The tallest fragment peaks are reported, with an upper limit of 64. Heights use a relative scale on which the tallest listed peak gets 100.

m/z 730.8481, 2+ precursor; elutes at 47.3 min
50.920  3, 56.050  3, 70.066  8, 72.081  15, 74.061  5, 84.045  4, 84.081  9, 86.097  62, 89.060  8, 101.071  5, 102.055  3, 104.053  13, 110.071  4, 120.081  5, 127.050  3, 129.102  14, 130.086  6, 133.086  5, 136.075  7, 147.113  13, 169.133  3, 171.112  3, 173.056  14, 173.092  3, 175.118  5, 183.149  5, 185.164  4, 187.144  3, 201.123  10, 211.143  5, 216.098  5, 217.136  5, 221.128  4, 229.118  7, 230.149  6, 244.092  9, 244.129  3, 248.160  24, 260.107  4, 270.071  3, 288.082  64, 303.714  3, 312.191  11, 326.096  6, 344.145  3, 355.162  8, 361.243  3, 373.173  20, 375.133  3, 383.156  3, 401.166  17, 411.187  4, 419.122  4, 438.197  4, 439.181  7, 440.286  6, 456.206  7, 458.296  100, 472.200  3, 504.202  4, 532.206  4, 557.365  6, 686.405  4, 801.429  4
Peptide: GDDLMQDEVPLTK
Probability: 99%
Also possible: none
Error: -3.3 ppm | Cleavages seen: 11 of 12 | Source protein: UTP--glucose-1-phosphate uridylyltransferase (galU, A0A3F3H6T5) | Protein's organism: Fructobacillus tropaeoli
Identified fragments:
147.113 y1
248.160 y2
361.243 y3
458.296 y4
557.365 y5
686.405 y6
801.429 y7
173.056 b2
288.082 b3
401.166 b4
532.206 b5
129.102 y1-H2O
130.086 y1-NH3
230.149 y2-H2O
440.286 y4-H2O
270.071 b3-H2O
383.156 b4-H2O
373.173 a4
183.149 int. PL-CO
201.123 int. DL-CO
211.143 int. PL
216.098 int. QD-CO
229.118 int. DL
244.092 int. QD
260.107 int. MQ
312.191 int. PLT
344.145 int. DDL
375.133 int. MQD
472.200 int. QDEV
70.066 Imm-P
72.081 Imm-V
74.061 Imm-T
84.045 Imm-E-H2O
84.081 Imm-K-NH3
86.097 Imm-L/I
101.071 Imm-Q
102.055 Imm-E
104.053 Imm-M

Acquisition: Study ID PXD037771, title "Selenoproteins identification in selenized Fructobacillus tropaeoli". The origin of the sample is Fructobacillus tropaeoli. Cell-free extract separated by SEC (Superdex 200) with ICP-MS detection of Se; main peak collected, reduced (DTT), alkylated (iodoacetamide), trypsin digested on filter; nanoLC C18 90 min gradient, Q Exactive HF MS/MS. Conditions of this sample: strain: CRL 2034; material: cell-free extract; medium: MRSf; time: 24 h growth; extract: size-exclusion chromatography selenium peak fraction, trypsin digest. The digestion used trypsin. Fragmentation: HCD; instrument: Q Exactive HF.